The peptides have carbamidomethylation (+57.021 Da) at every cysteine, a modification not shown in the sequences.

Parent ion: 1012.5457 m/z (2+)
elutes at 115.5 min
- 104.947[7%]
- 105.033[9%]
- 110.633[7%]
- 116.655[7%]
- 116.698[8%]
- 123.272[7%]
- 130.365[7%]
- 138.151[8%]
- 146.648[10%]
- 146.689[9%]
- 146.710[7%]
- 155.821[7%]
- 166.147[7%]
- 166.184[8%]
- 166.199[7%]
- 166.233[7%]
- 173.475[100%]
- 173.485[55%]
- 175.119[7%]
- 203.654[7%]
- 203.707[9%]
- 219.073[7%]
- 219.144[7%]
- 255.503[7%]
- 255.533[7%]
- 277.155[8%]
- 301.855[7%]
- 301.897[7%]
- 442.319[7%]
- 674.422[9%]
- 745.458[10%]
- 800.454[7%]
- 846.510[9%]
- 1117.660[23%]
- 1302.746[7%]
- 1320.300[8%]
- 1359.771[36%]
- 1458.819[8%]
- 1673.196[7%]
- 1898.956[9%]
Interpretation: IYMTGVGGQGTLTATTLLAR (90%)
Monoisotopic mass: 2023.0772 Da
Error: -0.2 ppm
Backbone bonds with an ion: 9 of 19
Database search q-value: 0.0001
Protein's organism: Nitratidesulfovibrio vulgaris
Observed mass: 2023.077 Da
Order taken from the database: I1-Y2, M3-G5, G8-Q9, G10-L12, T15-A19
Annotation: 175.119 [y1], 674.422 [y6], 745.458 [y7], 846.510 [y8], 1117.660 [y11], 1302.746 [y13], 1359.771 [y14], 1458.819 [y15], 277.155 [b2]

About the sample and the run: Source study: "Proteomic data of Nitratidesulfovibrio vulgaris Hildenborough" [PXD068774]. The sample material stems from Nitratidesulfovibrio vulgaris str. Hildenborough. Experimental condition: strain: Hildenborough DSM 644; material: whole cell pellet; treatment: no sulfamethoxazole; dose: 0 µM; medium: hydrogen, acetate, sulfate; time: day 31, late stationary phase; extract: tryptic digest of crude extract. Proteins were cut into peptides with trypsin. Data were collected with HCD fragmentation on Orbitrap Fusion.